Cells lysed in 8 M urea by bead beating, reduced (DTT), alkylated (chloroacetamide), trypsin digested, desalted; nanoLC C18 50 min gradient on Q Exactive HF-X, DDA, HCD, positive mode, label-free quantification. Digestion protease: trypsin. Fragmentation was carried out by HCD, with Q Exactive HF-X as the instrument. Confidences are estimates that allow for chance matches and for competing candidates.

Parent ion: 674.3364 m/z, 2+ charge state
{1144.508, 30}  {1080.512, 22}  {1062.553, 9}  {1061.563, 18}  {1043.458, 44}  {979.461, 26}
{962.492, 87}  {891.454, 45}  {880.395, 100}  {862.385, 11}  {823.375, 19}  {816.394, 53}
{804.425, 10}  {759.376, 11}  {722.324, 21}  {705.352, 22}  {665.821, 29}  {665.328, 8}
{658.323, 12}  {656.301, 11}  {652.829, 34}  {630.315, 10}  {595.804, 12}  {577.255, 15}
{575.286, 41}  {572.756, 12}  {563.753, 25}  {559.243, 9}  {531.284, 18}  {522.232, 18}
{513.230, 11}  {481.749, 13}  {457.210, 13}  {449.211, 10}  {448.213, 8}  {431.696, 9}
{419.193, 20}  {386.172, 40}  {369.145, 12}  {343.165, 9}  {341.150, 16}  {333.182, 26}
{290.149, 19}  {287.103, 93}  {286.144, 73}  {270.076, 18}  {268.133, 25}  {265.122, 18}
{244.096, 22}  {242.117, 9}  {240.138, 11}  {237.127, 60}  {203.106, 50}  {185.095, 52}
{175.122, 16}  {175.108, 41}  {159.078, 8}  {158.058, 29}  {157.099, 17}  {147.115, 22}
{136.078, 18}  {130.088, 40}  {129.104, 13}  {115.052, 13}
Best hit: (+43.01)-NEVASVKEDGEK (probable)
Modifications: carbamylation on the N-terminus; Elemental formula: C54H90N16O24; Precursor mass error: +19.9 ppm; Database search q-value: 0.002; Measured neutral mass: 1346.658 Da
Fragment assignments: 287.103 = b2, 962.492 = y9, 891.454 = y8, 386.172 = b3, 130.088 = y1-NH3, 665.821 = parent-NH3^2, 158.058 = b1, 333.182 = y3, 705.352 = y6, 147.115 = y1, 1061.563 = y10, 270.076 = b2-NH3, 531.284 = y10^2, 577.255 = y5, 481.749 = y9^2, 457.210 = b4, 129.104 = y1-H2O, 595.804 = y11^2, 369.145 = b3-NH3, 804.425 = y7, 559.243 = y5-H2O, 448.213 = y4, 665.328 = parent-H2O^2